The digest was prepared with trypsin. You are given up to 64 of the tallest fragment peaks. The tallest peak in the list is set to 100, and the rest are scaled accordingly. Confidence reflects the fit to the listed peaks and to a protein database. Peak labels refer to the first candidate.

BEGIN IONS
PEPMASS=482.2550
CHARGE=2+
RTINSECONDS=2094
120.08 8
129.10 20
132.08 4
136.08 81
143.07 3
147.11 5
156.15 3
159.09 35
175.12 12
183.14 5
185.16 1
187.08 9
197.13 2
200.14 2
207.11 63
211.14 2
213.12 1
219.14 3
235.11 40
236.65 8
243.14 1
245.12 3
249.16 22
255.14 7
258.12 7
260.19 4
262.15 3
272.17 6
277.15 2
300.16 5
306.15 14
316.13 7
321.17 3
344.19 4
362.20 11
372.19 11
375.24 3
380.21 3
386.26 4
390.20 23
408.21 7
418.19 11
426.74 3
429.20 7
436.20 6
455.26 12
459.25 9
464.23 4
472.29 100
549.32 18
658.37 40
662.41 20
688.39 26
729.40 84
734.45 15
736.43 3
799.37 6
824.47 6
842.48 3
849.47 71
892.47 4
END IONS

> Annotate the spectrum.
y1 (175.12) | y2 (262.15) | y3 (375.24) | y4 (472.29) | y4^2 (236.65) | y5 (658.37) | y6 (729.40) | y7 (892.47) | b2 (235.11) | b3 (306.15) | y2-NH3 (245.12) | y4-NH3 (455.26) | y5-NH3^2 (321.17) | a2 (207.11) | int(PL) (211.14) | int(AW) (258.12) | Imm-Y (136.08) | Imm-W (159.09)

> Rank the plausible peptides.
* AYAWPLSR, 0.99

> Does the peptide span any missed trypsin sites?
Zero.

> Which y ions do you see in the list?
y1, y2, y3, y4, y5, y6 and y7.

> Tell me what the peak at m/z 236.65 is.
Peak at m/z 236.65, assigned y4^2: the last 4 residues (PLSR), charge 2+.

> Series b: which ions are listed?
b2 and b3.